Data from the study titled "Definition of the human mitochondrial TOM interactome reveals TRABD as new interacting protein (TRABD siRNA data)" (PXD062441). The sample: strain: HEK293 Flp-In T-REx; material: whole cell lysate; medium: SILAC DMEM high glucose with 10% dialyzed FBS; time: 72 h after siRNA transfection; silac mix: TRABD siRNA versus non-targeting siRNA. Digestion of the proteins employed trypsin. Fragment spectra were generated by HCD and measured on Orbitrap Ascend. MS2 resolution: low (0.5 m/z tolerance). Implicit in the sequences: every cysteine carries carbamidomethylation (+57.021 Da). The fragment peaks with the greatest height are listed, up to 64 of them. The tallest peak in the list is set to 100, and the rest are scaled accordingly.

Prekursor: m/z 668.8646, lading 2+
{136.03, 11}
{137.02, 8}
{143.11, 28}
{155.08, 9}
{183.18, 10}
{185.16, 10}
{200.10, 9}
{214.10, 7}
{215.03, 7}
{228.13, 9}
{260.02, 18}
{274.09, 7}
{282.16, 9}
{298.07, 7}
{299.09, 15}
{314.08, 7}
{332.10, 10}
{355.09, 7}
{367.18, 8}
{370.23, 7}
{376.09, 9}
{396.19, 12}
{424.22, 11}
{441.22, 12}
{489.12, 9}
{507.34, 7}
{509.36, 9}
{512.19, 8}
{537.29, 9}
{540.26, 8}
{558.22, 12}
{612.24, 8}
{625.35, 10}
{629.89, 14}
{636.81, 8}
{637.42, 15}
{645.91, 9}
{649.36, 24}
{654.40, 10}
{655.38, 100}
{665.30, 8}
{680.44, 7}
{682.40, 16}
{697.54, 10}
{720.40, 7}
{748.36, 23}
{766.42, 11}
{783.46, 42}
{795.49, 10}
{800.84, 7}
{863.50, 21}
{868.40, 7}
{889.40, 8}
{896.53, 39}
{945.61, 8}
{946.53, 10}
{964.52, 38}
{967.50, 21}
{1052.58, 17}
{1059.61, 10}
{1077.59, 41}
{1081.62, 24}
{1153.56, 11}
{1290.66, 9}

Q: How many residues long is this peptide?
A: Number of residues: 12.

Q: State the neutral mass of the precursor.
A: Taking the proton mass 1.00728 off the m/z and then multiplying by 2 gives 1335.715 Da.

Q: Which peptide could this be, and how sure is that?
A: AALNALQPPEFR[Label:13C(6)15N(4)] (99%)

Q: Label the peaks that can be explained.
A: 185.16 = y(1), 332.10 = y(2), 558.22 = y(4), 655.38 = y(5), 783.46 = y(6), 896.53 = y(7), 967.50 = y(8), 1081.62 = y(9), 143.11 = b(2), 370.23 = b(4), 441.22 = b(5), 682.40 = b(7), 314.08 = y(2)-18, 540.26 = y(4)-18, 637.42 = y(5)-18, 766.42 = y(6)-17, 424.22 = b(5)-17, 537.29 = b(6)-17, 665.30 = b(7)-17, 228.13 = a(3), 654.40 = a(7)

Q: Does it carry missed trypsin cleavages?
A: No missed sites.

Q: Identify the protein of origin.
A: Vacuolar ATPase assembly integral membrane protein VMA21 (VMA21, Q3ZAQ7), residues 7 to 18.

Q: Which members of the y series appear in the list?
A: y1, y2, y4, y5, y6, y7, y8 and y9.